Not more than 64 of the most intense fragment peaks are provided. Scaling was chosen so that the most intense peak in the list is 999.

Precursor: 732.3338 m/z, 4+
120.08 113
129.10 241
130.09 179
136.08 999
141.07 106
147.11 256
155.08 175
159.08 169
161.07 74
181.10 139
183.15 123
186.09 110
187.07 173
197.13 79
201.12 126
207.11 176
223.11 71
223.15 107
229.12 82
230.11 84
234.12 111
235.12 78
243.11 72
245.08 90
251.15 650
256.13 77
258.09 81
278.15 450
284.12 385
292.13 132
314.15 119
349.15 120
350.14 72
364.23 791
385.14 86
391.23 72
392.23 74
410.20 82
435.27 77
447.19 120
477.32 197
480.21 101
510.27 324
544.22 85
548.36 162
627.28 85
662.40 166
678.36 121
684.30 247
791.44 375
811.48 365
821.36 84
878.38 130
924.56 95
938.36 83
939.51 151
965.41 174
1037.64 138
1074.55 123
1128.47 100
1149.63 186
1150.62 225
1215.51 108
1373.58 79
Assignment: LHLIANEPGEYQGMSASYSGHGFSDMK
Confidence: 99%
Modified residues: none | Molecular formula: C127H188N34O42S2 | Calculated monoisotopic mass: 2925.3062 Da | Share of listed intensity explained: 68% | Backbone bonds with an ion: 18 of 26 | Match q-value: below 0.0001 | Source protein: Ubiquinol oxidase subunit 2 (cyoA, B4EU46) | Location: 193-219 | Residues whose order the peaks leave open: L1-H2, P8-E10, Y11-M14, S15-A16, S24-D25
Explained peaks:
- immonium F, 120.08
- y1-H2O+, 129.10
- y1-NH3+, 130.09
- immonium Y, 136.08
- internal SA-H2O, 141.07
- y1+, 147.11
- internal PG, 155.08
- internal SA, 159.08
- internal AN, 186.09
- internal GE, 187.07
- a2+, 223.15
- b2+, 251.15
- y2+, 278.15
- internal EPG, 284.12
- internal YQ, 292.13
- y5++, 314.15
- internal YQG, 349.15
- internal GEY, 350.14
- b3+, 364.23
- internal HLIA, 435.27
- internal PGEY, 447.19
- b4+, 477.32
- y4+, 480.21
- b5+, 548.36
- y5+, 627.28
- b6+, 662.40
- y6+, 684.30
- b7+, 791.44
- y7+, 821.36
- y8+, 878.38
- y9+, 965.41
- b10+, 1074.55
- y10+, 1128.47
- y11+, 1215.51
- y13+, 1373.58

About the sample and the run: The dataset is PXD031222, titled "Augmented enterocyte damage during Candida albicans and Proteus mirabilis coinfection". Species in the dataset: Candida albicans and Proteus mirabilis HI4320. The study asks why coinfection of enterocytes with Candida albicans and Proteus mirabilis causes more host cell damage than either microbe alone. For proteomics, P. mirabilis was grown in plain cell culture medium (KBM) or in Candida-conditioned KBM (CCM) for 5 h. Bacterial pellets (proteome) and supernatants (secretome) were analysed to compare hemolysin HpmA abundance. Sample conditions: strain: HI4320; medium: KBM cell culture medium; treatment: none (unconditioned medium); time: 5 h. Cleavage enzyme: trypsin. The instrument in this experiment was Q Exactive HF.